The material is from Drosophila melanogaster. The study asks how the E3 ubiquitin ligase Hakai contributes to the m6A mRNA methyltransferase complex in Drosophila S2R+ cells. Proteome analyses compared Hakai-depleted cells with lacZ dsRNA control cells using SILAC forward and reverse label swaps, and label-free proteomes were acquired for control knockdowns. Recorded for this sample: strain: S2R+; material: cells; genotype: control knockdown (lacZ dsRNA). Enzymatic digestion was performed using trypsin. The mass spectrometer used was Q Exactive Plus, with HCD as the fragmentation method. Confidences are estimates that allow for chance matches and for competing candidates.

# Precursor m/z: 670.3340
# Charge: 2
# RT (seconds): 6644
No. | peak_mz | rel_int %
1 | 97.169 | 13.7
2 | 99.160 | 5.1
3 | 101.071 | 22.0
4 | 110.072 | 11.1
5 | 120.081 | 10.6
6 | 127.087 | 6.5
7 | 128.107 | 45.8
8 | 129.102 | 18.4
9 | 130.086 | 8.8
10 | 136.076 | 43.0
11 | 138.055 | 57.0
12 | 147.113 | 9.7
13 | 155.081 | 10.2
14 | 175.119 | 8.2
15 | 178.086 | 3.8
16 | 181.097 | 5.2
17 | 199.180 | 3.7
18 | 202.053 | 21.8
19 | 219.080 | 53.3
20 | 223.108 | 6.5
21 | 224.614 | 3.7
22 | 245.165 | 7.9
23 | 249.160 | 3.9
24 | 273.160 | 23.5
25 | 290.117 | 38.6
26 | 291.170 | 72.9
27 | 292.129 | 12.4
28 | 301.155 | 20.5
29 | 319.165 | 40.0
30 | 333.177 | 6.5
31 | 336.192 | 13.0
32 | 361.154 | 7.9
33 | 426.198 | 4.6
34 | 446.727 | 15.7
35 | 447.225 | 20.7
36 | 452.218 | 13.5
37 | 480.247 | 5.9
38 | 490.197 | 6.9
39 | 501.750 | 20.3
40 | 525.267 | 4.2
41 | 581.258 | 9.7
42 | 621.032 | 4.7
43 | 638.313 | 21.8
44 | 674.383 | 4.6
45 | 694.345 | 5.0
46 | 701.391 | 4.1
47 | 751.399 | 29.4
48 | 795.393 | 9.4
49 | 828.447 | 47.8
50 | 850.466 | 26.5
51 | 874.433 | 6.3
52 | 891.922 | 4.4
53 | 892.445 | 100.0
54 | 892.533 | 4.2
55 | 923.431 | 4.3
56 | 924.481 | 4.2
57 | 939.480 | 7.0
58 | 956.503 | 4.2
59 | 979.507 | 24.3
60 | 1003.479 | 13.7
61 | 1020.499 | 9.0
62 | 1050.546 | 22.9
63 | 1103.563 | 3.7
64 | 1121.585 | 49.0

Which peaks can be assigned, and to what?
{"y1": 147.113, "y3": 333.177, "y4": 480.247, "y6": 638.313, "y7": 751.399, "y8": 850.466, "y9": 979.507, "y10": 1050.546, "y11": 1121.585, "b2": 219.080, "b3": 290.117, "b4": 361.154, "b5": 490.197, "y1-H2O": 129.102, "y1-NH3": 130.086, "b2-CH4SO": 155.081, "b5-CH4SO": 426.198, "b6-CH4SO": 525.267, "immonium F": 120.081}

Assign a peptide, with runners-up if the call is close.
AM[+15.9949]AAEVIGTFGEK
Probability: 99%